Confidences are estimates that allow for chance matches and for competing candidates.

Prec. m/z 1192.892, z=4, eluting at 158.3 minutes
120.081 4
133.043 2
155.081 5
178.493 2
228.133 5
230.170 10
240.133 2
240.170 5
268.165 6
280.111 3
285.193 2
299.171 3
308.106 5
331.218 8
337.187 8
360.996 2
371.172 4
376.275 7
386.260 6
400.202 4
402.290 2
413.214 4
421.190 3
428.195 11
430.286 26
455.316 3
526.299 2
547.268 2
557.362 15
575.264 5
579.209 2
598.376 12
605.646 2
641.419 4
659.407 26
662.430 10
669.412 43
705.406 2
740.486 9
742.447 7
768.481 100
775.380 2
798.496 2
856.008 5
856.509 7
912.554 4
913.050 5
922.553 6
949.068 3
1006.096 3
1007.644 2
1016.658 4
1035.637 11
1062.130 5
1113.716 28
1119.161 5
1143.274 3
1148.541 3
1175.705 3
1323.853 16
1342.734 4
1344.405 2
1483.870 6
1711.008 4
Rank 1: [TMT6plex]-TVPAAVPGIC[Carbamidomethyl]FLSGGMSEEDATLNLNAINLC[Carbamidomethyl]PLPK[TMT6plex]PWK[TMT6plex], 90%
Modified residues: a TMT 6/10/11-plex tag on the N-terminus, carbamidomethylation on C10, carbamidomethylation on C31, a TMT 6/10/11-plex tag on K35 and a TMT 6/10/11-plex tag on K38
Bonds covered: 16 of 37
Source protein: Fructose-bisphosphate aldolase (ALDOB, A0ABI7WN22)
Location: 288-325
Protein's organism: Felis catus
Residues whose order the peaks leave open: P3-A4, P7-G8, C10-F11, L12-A27, N29-L30, P32-L33, P36-W37
Fragment assignments: 376.275 = y1 | 659.407 = y3 | 1016.658 = y4 | 1113.716 = y5 | 557.362 = y5^2 | 1323.853 = y7 | 662.430 = y7^2 | 742.447 = y8^2 | 1711.008 = y10 | 856.008 = y10^2 | 912.554 = y11^2 | 331.218 = b1 | 430.286 = b2 | 598.376 = b4 | 669.412 = b5 | 768.481 = b6 | 922.553 = b8 | 1035.637 = b9 | 1342.734 = b11 | 402.290 = a2 | 641.419 = a5 | 740.486 = a6 | 1007.644 = a9 | 155.081 = internal-PG | 228.133 = internal-LN | 240.133 = internal-PAA | 268.165 = internal-VPA | 280.111 = internal-C[Carbamidomethyl]F-CO | 299.171 = internal-LNA | 308.106 = internal-C[Carbamidomethyl]F | 371.172 = internal-LC[Carbamidomethyl]P | 413.214 = internal-NLNA | 421.190 = internal-IC[Carbamidomethyl]F | 428.195 = internal-PGIC[Carbamidomethyl] | 455.316 = internal-PK[TMT6plex] | 575.264 = internal-PGIC[Carbamidomethyl]F | 120.081 = imm F | 133.043 = imm C(cam) | 230.170 = cleaved tag | 856.509 = y10^2 iso1 | 913.050 = y11^2 iso1

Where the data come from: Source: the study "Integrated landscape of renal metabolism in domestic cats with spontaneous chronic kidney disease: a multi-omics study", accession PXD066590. This sample is of Felis catus origin. Recorded for this sample: material: kidney medulla. Proteolysis was carried out with trypsin. MS/MS acquired on Orbitrap Fusion Lumos.